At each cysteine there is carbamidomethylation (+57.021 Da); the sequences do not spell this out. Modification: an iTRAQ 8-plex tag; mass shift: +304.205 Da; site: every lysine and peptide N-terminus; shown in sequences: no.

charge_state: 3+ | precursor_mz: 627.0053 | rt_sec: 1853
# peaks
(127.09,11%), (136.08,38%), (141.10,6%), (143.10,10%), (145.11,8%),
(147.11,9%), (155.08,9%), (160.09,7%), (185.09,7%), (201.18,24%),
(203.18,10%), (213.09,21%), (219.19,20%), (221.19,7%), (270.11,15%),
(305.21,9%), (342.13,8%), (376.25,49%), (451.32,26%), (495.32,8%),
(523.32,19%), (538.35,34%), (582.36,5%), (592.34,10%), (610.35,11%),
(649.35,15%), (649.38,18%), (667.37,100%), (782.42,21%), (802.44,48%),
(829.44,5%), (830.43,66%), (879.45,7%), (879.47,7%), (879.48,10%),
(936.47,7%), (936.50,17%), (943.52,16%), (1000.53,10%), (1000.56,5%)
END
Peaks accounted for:
* 451.32 = y1 +K
* 538.35 = y2 +S
* 782.42 = y4 +DE
* 879.47 = y5 +P
* 936.50 = y6 +G
* 376.25 = b1 +A
* 523.32 = b2 +F
* 610.35 = b3 +S
* 667.37 = b4 +G
* 830.43 = b5 +Y
* 943.52 = b6 +L
* 1000.53 = b7 +G
* 649.38 = y3-H2O
* 592.34 = b3-H2O
* 649.35 = b4-H2O
* 495.32 = a2
* 582.36 = a3
* 802.44 = a5
* 127.09 = internal-GP-CO
* 155.08 = internal-GP
* 185.09 = internal-PD-CO
* 213.09 = internal-PD
* 270.11 = internal-GPD
* 342.13 = internal-PDE
* 136.08 = Imm-Y
* 305.21 = whole tag
Proposed sequence: AFSGYLGPDESK
Confidence: almost certain, 99%
Next best: none close
PTMs: only the fixed ones | Chemical formula: C71[13C]14H131N19[15N]2O26 | Intensity explained: 81% | Cleavages seen: 10 of 11 | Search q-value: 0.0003 | Protein: S-formylglutathione hydrolase (Esd, Q9R0P3) | Protein positions: 187-198 | Protein's organism: Mus musculus | Precursor neutral mass: 1877.994 Da

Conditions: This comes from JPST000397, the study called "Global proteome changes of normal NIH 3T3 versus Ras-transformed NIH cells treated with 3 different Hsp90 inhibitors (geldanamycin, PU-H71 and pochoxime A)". The sample under study is from Mus musculus. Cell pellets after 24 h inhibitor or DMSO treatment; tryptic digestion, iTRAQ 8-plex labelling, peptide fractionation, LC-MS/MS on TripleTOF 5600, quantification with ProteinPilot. Conditions of this sample: material: cultured fibroblast cells; time: 24 h treatment; medium: DMEM with 10% fetal bovine serum; mixed in run: normal NIH-3T3 and Ras-transformed NIH-3T3 cells treated with vehicle (DMSO), geldanamycin, PU-H71 or pochoxime A. The protein sample was treated with trypsin for digestion. Instrument: TripleTOF 5600.